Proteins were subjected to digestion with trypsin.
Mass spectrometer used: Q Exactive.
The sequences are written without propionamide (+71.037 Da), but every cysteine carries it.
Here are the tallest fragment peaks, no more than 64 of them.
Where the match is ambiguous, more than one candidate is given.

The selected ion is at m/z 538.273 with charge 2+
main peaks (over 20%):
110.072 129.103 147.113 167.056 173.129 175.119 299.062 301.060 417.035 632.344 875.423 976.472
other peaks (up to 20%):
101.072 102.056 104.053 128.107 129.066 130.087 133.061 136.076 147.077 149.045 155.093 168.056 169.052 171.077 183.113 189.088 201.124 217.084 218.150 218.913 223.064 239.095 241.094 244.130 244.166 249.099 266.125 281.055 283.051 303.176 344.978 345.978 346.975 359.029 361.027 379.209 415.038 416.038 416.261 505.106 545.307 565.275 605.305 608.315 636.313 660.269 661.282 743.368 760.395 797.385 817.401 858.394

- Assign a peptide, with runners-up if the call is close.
  VTDQSEIQR
Probability: 0.99

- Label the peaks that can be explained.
  175.119 (y1) | 303.176 (y2) | 416.261 (y3) | 545.307 (y4) | 632.344 (y5) | 760.395 (y6) | 875.423 (y7) | 976.472 (y8) | 201.124 (b2) | 743.368 (y6-NH3) | 858.394 (y7-NH3) | 183.113 (b2-H2O) | 173.129 (a2) | 101.072 (imm(Q)) | 102.056 (imm(E))

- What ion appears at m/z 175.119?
  m/z 175.119 is y1: the last residue (R), charge 1+.

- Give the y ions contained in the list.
  y1, y2, y3, y4, y5, y6, y7 and y8.